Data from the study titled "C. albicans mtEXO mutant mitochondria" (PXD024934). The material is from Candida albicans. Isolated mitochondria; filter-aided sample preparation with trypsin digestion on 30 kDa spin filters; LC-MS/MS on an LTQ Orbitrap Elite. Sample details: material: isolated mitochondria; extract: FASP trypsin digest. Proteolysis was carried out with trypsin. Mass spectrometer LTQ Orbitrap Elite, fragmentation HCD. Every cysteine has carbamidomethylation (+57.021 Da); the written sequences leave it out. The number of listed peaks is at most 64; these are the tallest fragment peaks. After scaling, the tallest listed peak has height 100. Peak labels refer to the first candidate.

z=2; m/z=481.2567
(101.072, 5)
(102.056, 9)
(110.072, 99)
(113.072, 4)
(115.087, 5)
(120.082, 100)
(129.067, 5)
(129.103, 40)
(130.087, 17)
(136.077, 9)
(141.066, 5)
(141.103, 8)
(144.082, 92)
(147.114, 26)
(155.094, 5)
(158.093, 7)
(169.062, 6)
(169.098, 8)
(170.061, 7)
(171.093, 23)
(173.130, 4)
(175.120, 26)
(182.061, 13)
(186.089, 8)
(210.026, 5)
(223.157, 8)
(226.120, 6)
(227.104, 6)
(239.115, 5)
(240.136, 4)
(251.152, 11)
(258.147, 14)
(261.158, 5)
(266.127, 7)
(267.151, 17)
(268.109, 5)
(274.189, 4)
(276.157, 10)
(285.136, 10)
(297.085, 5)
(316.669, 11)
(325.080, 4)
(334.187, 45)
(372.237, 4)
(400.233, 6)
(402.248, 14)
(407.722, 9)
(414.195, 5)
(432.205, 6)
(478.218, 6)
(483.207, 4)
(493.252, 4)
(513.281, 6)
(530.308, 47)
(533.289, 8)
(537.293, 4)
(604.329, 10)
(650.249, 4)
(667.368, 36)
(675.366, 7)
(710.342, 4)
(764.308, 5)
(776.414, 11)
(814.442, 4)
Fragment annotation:
m/z 101.072: imm. Q
m/z 110.072: imm. H
m/z 120.082: imm. F
m/z 158.093: y1-NH3+
m/z 175.120: y1+
m/z 266.127: int. HQ
m/z 267.151: a2+
m/z 274.189: y2+
m/z 285.136: int. FH
m/z 334.187: y5++
m/z 402.248: y3+
m/z 407.722: y6++
m/z 414.195: b3-H2O+
m/z 432.205: b3+
m/z 493.252: int. HQQV
m/z 513.281: y4-NH3+
m/z 530.308: y4+
m/z 667.368: y5+
m/z 814.442: y6+
Sequences that fit:
#1 FFHQQVR (firm)
Calculated monoisotopic mass: 960.4930 Da
Intensity explained: 49%
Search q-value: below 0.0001
Protein: Eukaryotic translation initiation factor 3 subunit B (PRT1, Q5AGV4)
Observed mass: 960.499 Da